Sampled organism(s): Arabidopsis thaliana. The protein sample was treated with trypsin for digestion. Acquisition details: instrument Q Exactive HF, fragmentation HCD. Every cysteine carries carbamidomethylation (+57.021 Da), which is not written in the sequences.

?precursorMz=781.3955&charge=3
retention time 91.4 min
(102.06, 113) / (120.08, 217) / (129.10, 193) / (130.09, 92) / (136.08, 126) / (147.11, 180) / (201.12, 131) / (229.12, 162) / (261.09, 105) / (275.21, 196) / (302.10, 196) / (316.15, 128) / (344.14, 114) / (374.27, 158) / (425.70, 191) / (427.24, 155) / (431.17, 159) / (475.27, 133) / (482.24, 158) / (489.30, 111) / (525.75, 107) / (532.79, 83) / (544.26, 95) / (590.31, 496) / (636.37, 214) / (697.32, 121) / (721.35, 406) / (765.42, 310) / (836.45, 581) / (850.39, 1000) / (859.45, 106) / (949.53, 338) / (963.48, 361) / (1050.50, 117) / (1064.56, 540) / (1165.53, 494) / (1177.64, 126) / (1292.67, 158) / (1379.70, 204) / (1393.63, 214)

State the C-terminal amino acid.
Lysine, i.e. K.

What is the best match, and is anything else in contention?
RAQAYMELSDLDLAEFDVKK (99%)

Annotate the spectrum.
{"imm(E)": 102.06, "imm(F)": 120.08, "y1-H2O": 129.10, "y1-NH3": 130.09, "imm(Y)": 136.08, "y1": 147.11, "int LS": 201.12, "int DL": 229.12, "int ME": 261.09, "y2": 275.21, "int LSD": 316.15, "int DLD": 344.14, "y3": 374.27, "b7 2+": 425.70, "b4": 427.24, "int SDLD": 431.17, "y8 2+": 475.27, "b8 2+": 482.24, "y4": 489.30, "b9 2+": 525.75, "y9 2+": 532.79, "b5": 590.31, "y5": 636.37, "b12 2+": 697.32, "b6": 721.35, "y6": 765.42, "y7": 836.45, "b7": 850.39, "y8": 949.53, "b8": 963.48, "b9": 1050.50, "y9": 1064.56, "b10": 1165.53, "y10": 1177.64, "y11": 1292.67, "y12": 1379.70, "b12": 1393.63}

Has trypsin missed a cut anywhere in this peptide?
After R1 and K19; 2 in total.

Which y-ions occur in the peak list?
y1, y2, y3, y4, y5, y6, y7, y8, y9, y10, y11 and y12.